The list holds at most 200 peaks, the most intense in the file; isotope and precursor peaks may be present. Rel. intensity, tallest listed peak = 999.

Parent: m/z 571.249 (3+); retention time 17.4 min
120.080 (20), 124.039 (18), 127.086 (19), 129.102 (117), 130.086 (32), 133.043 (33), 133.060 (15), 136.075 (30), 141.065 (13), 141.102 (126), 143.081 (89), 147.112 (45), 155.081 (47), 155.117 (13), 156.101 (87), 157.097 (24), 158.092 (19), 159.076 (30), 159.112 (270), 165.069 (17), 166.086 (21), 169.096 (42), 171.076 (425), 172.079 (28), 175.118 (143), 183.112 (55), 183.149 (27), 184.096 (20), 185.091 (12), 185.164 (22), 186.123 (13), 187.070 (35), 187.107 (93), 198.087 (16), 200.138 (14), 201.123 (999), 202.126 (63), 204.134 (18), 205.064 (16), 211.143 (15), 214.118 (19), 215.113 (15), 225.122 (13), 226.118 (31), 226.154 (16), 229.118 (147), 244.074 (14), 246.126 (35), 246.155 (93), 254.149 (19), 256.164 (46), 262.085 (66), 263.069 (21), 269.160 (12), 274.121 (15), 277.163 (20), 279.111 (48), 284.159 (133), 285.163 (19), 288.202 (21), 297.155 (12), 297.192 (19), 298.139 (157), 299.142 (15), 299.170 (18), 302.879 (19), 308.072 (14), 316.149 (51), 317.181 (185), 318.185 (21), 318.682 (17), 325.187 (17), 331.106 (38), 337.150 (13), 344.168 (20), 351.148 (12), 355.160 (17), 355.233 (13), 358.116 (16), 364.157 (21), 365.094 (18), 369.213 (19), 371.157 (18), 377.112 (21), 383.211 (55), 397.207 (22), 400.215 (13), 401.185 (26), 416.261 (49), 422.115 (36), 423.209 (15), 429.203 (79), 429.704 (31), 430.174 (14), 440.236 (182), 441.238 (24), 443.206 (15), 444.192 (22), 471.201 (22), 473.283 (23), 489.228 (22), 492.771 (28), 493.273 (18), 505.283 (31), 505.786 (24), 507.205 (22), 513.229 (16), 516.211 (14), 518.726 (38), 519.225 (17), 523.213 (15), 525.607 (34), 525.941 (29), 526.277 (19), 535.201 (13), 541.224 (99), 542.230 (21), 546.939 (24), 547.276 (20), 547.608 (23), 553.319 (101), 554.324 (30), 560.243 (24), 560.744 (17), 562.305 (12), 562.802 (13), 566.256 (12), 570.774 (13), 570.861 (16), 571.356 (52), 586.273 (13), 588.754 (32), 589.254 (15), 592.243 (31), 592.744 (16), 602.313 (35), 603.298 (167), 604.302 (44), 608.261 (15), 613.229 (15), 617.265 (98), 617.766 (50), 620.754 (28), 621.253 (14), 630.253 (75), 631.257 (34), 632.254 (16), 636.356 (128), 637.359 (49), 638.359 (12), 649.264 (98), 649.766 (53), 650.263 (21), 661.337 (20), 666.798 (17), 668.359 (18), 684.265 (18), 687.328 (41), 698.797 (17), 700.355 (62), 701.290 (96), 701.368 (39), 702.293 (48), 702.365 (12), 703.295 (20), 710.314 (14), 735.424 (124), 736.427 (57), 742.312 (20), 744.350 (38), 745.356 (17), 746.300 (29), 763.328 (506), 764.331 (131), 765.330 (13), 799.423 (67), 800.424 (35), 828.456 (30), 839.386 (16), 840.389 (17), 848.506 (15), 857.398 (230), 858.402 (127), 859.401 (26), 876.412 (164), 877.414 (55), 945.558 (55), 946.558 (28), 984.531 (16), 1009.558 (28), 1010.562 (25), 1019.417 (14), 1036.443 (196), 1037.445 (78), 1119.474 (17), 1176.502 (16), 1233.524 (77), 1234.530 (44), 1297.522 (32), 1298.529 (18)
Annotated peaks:
175.118: y1
246.155: y2
383.211: y3
440.236: y4
603.298: y5
763.328: y6
876.412: y7
1036.443: y8
518.726: y8(2+)
592.243: y9(2+)
620.754: y10(2+)
1297.522: y11
649.264: y11(2+)
698.797: y12(2+)
742.312: y13(2+)
229.118: b2
316.149: b3
158.092: y1-NH3
423.209: y4-NH3
586.273: y5-NH3
746.300: y6-NH3
1019.417: y8-NH3
1119.474: y9-CH4SO
560.243: y9-CH4SO(2+)
1176.502: y10-CH4SO
588.754: y10-CH4SO(2+)
1233.524: y11-CH4SO
617.265: y11-CH4SO(2+)
666.798: y12-CH4SO(2+)
710.314: y13-CH4SO(2+)
298.139: b3-H2O
397.207: b4-H2O
201.123: a2
129.102: int VG-CO
157.097: int VG
159.112: int SV-CO
187.107: int SV
205.064: int GM[Oxidation]
214.118: int VGG
246.126: int C[Carbamidomethyl]I-CO
262.085: int GGM[Oxidation]
274.121: int C[Carbamidomethyl]I
308.072: int M[Oxidation]C[Carbamidomethyl]
365.094: int GM[Oxidation]C[Carbamidomethyl]
422.115: int GGM[Oxidation]C[Carbamidomethyl]
133.043: imm. C(cam)
136.075: imm. Y
202.126: a2+i
299.142: b3-H2O+i
441.238: y4+i
519.225: y8(2+)+i
560.744: y9-CH4SO(2+)+i
589.254: y10-CH4SO(2+)+i
592.744: y9(2+)+i
604.302: y5+i
617.766: y11-CH4SO(2+)+i
621.253: y10(2+)+i
649.766: y11(2+)+i
650.263: y11(2+)+2i
764.331: y6+i
765.330: y6+2i
877.414: y7+i
1037.445: y8+i
1234.530: y11-CH4SO+i
1298.529: y11+i
Match: DISVGGM[Oxidation]C[Carbamidomethyl]IC[Carbamidomethyl]YGHAR
Match probability: 99%
Not ruled out: none found
PTMs: oxidation on M7, carbamidomethylation on C8 and carbamidomethylation on C10
Molecular formula: C69H110N22O23S3
Backbone bonds with an ion: 13 of 14
From protein: Laminin subunit alpha-2 (Lama2, Q60675)
Location: 276-290
Organism: Mus musculus
Neutral mass: 1710.725 Da
Likely interfering peptide: APGVM[Oxidation]DNPLVM[Oxidation]HQLR (3+), giving b2 169.096, b3 226.118, y2 288.202, b4 325.187, y3 416.261, y4 553.319, y5 700.355, b7 701.290, y6 799.423, y8 1009.558

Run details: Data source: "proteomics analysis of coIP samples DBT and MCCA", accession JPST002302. The biological material was derived from Mus musculus. Recorded for this sample: genotype: wild type; treatment: anti-MCCA antibody pull-down. The proteins were cleaved with trypsin. The measurements used Q Exactive as the mass spectrometer and HCD for fragmentation.